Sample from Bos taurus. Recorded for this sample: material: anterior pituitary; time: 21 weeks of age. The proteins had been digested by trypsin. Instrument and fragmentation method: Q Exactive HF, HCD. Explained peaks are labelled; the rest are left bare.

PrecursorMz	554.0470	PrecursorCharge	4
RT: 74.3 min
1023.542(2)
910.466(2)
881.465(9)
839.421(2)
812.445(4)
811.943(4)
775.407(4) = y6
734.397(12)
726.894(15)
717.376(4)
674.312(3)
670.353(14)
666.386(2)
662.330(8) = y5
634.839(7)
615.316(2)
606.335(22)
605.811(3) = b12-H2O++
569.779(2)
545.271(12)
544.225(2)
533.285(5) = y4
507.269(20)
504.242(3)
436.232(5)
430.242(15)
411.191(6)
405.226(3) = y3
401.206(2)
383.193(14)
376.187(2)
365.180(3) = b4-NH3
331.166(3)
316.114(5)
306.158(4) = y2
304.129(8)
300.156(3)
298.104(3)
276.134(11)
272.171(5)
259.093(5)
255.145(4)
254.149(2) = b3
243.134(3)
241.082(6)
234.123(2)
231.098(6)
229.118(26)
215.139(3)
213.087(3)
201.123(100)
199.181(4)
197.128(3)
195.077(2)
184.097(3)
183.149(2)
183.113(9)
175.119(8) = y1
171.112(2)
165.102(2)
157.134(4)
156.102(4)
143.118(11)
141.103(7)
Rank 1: VGPQMHVHLASAPLLEQVMR - 90%
Formula: C97H161N29O26S2
Monoisotopic mass: 2212.1609 Da
Backbone bonds with an ion: 7 of 19
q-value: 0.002
Measured neutral mass: 2212.159 Da
Order taken from the database: V1-P3, Q4-L14